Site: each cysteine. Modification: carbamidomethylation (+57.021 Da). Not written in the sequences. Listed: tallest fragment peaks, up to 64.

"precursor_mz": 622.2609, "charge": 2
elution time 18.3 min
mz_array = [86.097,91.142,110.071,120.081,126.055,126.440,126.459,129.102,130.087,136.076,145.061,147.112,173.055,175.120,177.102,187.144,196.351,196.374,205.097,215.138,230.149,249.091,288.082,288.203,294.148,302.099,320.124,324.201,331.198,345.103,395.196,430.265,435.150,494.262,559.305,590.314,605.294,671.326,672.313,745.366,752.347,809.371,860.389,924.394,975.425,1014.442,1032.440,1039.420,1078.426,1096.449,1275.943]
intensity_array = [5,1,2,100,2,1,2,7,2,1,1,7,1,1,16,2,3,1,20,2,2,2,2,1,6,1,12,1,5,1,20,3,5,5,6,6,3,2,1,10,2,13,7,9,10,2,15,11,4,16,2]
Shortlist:
1) FGDDGEEVTM[Oxidation]K: 0.99
Elemental formula: C51H78N12O22S
Precursor mass error: -0.1 ppm
Intensity explained: 87%
Backbone bonds with an ion: 9 of 10
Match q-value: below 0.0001
Species: Sordaria macrospora
Residues the ladder does not order: none
Fragment ions: 147.112 (y1); 294.148 (y2); 395.196 (y3); 494.262 (y4); 752.347 (y6); 809.371 (y7); 924.394 (y8); 1039.420 (y9); 1096.449 (y10); 205.097 (b2); 320.124 (b3); 435.150 (b4); 129.102 (y1-H2O); 130.087 (y1-NH3); 230.149 (y2-CH4SO); 331.198 (y3-CH4SO); 430.265 (y4-CH4SO); 559.305 (y5-CH4SO); 605.294 (y5-H2O); 745.366 (y7-CH4SO); 975.425 (y9-CH4SO); 1032.440 (y10-CH4SO); 1078.426 (y10-H2O); 177.102 (a2); 145.061 (internal GD-CO); 173.055 (internal GD); 249.091 (internal TM[Oxidation]); 288.082 (internal GDD); 302.099 (internal DGE); 345.103 (internal GDDG); 120.081 (Imm-F)

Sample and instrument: The biological material was derived from Sordaria macrospora. Sample conditions: strain: R19027 (wild type); genotype: wild type; genome: PRJNA391581; material: mycelium; time: 7 days; medium: BMM liquid medium; method: trypsin digestion, pH 8. Peptides were generated by digestion with trypsin.